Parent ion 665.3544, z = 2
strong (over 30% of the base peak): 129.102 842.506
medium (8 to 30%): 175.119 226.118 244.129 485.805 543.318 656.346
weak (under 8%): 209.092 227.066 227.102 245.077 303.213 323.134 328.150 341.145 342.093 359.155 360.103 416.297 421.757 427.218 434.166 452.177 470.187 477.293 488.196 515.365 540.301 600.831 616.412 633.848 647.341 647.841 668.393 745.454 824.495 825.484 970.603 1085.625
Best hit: EDDKPETVIKR 0.99
Modifications: none
Monoisotopic mass: 1328.6936 Da
Precursor error: +0.5 ppm
Cleavages seen: 10 of 10
Protein: GTP:AMP phosphotransferase AK3, mitochondrial (AK3, Q9UIJ7)
Residues: 162-172
Organism: Homo sapiens
Observed mass: 1328.694 Da
Order not shown by the fragments: none
Ion assignments: 175.119 y1 | 209.092 int(PE-H2O) | 227.066 b2-H2O | 227.102 int(PE) | 244.129 int(DK) | 245.077 b2 | 303.213 y2 | 328.150 int(PET) | 342.093 b3-H2O | 359.155 int(DDK) | 360.103 b3 | 416.297 y3 | 421.757 y7²⁺ | 427.218 int(PETV) | 470.187 b4-H2O | 477.293 y8-NH3²⁺ | 485.805 y8²⁺ | 488.196 b4 | 515.365 y4 | 540.301 int(PETVI) | 543.318 y9²⁺ | 600.831 y10²⁺ | 616.412 y5 | 656.346 parent-H2O²⁺ | 668.393 int(PETVIK) | 745.454 y6 | 824.495 y7-H2O | 825.484 y7-NH3 | 842.506 y7 | 970.603 y8 | 1085.625 y9

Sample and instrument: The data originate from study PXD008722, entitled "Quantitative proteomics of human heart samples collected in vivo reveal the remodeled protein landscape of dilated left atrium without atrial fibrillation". Sample organism: Homo sapiens. Recorded for this sample: material: right atrium biopsy; clinical group: mitral valve regurgitation; fraction: 9. Peptides were generated by digestion with trypsin. Spectra were recorded on Q Exactive using HCD fragmentation.